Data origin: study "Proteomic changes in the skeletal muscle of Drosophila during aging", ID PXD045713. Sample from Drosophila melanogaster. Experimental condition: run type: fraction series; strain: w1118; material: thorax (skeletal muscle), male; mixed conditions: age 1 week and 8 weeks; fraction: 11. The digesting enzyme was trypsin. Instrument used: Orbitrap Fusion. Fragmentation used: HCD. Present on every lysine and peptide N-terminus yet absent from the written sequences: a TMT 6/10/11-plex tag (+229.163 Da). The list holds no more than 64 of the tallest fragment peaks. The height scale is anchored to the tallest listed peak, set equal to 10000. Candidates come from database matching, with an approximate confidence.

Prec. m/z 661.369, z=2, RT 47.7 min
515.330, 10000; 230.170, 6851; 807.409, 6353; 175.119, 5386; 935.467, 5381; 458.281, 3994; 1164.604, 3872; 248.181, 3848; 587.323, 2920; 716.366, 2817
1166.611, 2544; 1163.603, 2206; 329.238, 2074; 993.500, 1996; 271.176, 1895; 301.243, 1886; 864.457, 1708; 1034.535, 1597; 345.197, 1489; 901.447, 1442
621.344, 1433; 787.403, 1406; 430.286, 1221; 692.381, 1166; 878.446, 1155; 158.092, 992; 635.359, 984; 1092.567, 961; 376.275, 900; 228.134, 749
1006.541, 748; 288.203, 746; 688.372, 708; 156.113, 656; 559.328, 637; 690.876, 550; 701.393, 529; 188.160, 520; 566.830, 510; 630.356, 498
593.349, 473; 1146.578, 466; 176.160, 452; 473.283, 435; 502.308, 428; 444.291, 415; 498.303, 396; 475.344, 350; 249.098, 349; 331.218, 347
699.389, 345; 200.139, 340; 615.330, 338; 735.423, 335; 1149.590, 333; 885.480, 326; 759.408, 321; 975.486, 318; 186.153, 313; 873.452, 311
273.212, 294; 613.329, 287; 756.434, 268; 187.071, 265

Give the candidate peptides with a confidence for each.
VEYADAGVLR
Chance of being right: 99%

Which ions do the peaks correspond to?
175.119 = y1, 288.203 = y2, 444.291 = y4, 515.330 = y5, 630.356 = y6, 701.393 = y7, 864.457 = y8, 993.500 = y9, 329.238 = b1, 458.281 = b2, 621.344 = b3, 692.381 = b4, 807.409 = b5, 878.446 = b6, 935.467 = b7, 1034.535 = b8, 158.092 = y1-NH3, 271.176 = y2-NH3, 498.303 = y5-NH3, 613.329 = y6-NH3, 975.486 = y9-H2O, 301.243 = a1, 430.286 = a2, 593.349 = a3, 1006.541 = a8, 187.071 = internal AD, 228.134 = internal AGV, 230.170 = whole tag

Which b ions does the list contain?
b1, b2, b3, b4, b5, b6, b7 and b8.

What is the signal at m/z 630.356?
m/z 630.356: y6, the last 6 residues (DAGVLR), charge 1+.

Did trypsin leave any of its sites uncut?
Zero missed sites.